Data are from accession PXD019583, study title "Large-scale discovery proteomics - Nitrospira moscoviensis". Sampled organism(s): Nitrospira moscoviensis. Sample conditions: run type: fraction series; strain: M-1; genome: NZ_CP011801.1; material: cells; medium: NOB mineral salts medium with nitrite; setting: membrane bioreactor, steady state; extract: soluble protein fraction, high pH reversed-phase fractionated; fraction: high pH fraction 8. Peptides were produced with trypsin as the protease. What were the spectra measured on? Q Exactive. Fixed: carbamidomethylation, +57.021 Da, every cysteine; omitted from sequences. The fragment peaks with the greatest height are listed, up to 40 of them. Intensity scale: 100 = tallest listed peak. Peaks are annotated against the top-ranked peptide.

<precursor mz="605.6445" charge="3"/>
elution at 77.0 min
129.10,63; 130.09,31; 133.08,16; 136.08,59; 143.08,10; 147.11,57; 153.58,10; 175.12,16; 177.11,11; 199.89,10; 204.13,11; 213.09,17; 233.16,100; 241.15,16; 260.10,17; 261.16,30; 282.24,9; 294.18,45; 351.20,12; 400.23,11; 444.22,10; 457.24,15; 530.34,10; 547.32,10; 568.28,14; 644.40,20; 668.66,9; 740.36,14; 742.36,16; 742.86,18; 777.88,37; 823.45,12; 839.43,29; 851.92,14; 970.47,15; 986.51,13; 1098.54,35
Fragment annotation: y1 147.11, y2 294.18, y3 457.24, y12^2 742.36, y13^2 777.88, b2 261.16, y1-H2O 129.10, y1-NH3 130.09, y4-NH3 568.28, a2 233.16, int(PD) 213.09, int(MQ) 260.10, immonium Y 136.08, y12^2 13C 742.86
Putative peptide: IFATARPDQVMQYFK, highly likely
Formula: C84H127N21O22S
Monoisotopic mass: 1813.9185 Da
Precursor error: -3.8 ppm
Bond coverage: 5 of 14
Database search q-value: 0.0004
From protein: Phosphoribosylaminoimidazole-succinocarboxamide synthase (purC, A0A0K2G9W0)
Location: 16-30
Organism: Nitrospira moscoviensis
Observed mass: 1813.912 Da
Residues the ladder does not order: I1-F2, T4-Q12